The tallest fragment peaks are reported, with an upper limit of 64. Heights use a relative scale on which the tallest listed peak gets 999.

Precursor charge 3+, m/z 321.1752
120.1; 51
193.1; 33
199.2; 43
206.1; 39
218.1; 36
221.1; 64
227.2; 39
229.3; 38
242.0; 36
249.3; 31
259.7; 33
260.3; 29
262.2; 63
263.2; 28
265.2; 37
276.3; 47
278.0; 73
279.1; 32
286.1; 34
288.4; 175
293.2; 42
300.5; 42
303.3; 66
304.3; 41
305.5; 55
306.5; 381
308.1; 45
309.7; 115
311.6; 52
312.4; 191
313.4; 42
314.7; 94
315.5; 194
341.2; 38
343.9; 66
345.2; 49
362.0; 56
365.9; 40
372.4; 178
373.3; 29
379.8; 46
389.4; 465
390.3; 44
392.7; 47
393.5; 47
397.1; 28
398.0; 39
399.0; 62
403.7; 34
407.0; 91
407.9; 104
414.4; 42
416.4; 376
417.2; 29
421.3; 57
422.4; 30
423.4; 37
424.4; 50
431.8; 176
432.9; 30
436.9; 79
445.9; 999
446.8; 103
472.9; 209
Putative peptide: ALC[+57.0215]SALAQK (0.25)
Fragment assignments:
- 309.7: y6++
- 315.5: prec-H2O+++
- 345.2: b3
- 389.4: y7++
- 445.9: y8++

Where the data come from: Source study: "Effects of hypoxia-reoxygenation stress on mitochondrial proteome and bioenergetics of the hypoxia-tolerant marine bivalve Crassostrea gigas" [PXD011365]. Organism(s): Magallana gigas. Experimental condition: material: gill mitochondria; extract: phosphoprotein-enriched mitochondrial proteins. Digestion was done with trypsin. The technique used to fragment the peptides was CID. MS2 resolution: low (0.5 m/z tolerance).